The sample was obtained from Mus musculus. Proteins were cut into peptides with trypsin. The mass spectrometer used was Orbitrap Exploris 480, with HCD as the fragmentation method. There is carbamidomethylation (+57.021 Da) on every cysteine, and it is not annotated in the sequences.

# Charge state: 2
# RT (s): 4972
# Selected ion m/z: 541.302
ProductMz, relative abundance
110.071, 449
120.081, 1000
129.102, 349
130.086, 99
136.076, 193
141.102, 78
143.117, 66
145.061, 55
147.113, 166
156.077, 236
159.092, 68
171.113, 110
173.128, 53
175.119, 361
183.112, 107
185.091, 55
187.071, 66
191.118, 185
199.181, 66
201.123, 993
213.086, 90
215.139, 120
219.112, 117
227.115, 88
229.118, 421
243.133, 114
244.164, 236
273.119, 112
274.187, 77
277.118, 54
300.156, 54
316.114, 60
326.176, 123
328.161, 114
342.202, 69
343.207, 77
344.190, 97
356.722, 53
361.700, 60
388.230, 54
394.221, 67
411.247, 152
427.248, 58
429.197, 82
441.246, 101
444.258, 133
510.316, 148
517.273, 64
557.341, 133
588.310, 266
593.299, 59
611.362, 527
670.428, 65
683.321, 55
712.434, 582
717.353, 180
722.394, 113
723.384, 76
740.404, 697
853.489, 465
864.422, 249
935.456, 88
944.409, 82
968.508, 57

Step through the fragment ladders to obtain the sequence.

The precursor ion at m/z 541.302 carries charge 2+, so its neutral mass is 1080.589 Da.

y ions read from the C-terminal end; the starting point is water plus a proton (19.018):
y1 175.119: +156.101 = R
y2 274.187: +99.068 = V
y3 411.247: +137.060 = H
y4 510.316: +99.069 = V
y5 611.362: +101.046 = T
y6 740.404: +129.042 = E
y7 853.489: +113.085 = L/I
MH+ minus the last y ion: 228.11 = a gap consistent with D + L/I, or E + V, or M + P

b series from the N-terminal end, starting value H+ (1.007):
b2 229.118: +228.111 = a gap consistent with D + L/I, or E + V, or M + P
b3 342.202: +113.084 = L/I

These steps get as far as <228.111>LETVHVR, leaving the gaps open. Leu and Ile weigh the same, so both are written L.

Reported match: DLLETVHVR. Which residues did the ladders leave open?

Gap 228.111 -> DL (228.111)
Its calculated mass is 1080.593 Da, and the precursor gives 1080.589.

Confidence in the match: 99%
Peak labels: [(110.071, "imm. H"), (175.119, "y1"), (201.123, "a2"), (215.139, "internal LE-CO"), (229.118, "b2"), (243.133, "internal LE"), (274.187, "y2"), (342.202, "b3"), (361.700, "y6-H2O++"), (394.221, "y3-NH3"), (411.247, "y3"), (427.248, "y7++"), (510.316, "y4"), (611.362, "y5"), (722.394, "y6-H2O"), (723.384, "y6-NH3"), (740.404, "y6"), (853.489, "y7")]